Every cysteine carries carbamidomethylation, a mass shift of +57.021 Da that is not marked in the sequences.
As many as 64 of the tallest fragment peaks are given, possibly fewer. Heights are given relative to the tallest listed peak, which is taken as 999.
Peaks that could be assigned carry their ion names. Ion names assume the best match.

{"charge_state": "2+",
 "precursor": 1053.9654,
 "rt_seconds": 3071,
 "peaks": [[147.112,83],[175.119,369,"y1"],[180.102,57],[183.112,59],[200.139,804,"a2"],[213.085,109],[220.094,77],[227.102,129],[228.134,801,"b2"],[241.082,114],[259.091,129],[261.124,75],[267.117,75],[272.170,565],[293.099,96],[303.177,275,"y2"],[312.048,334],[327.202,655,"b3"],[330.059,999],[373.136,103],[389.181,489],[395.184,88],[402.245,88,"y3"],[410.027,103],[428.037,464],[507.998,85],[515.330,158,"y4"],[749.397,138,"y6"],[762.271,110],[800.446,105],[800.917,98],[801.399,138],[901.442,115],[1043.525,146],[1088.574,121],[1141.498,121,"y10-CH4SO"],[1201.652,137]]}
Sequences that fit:
1) NIVLCCAAGMS(ph)TSM(ox)LVQR (0.45)
2) NIVLCCAAGMST(ph)SM(ox)LVQR (0.35)
3) NIVLCCAAGM(ox)S(ph)TSMLVQR (0.05)
The fragments leave the site open.
Neutral mass: 2105.916 Da

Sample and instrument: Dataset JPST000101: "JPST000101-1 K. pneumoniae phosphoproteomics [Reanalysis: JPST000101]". Species: Klebsiella pneumoniae. Conditions of this sample: extract: phosphopeptide enrichment. For digestion, trypsin was used. Measured on TripleTOF 5600.